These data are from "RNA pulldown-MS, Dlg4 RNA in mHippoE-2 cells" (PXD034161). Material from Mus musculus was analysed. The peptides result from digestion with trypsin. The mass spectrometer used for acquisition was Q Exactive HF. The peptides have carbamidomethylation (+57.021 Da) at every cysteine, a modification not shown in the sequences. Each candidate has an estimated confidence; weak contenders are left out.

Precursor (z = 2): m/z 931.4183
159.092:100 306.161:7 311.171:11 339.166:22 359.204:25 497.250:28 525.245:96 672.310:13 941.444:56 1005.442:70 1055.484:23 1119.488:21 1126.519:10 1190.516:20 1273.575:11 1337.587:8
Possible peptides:
1) [Gln->pyro-Glu]-QNLWFANPGGSNSM[Oxidation]PSR	90%
Modified residues: cyclisation to pyroglutamate on the N-terminus and oxidation on M14 | Formula: C80H116N24O26S | Intensity explained: 97% | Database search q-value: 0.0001 | Measured neutral mass: 1860.822 Da | Order not fixed by the main ion series: Q1-L3, P8-M14, P15-R17
Peak labels: {"159.092": "imm W", "311.171": "a3", "339.166": "b3", "359.204": "y3", "497.250": "a4", "525.245": "b4", "672.310": "b5", "941.444": "y10-64", "1005.442": "y10", "1055.484": "y11-64", "1119.488": "y11", "1126.519": "y12-64", "1190.516": "y12", "1337.587": "y13"}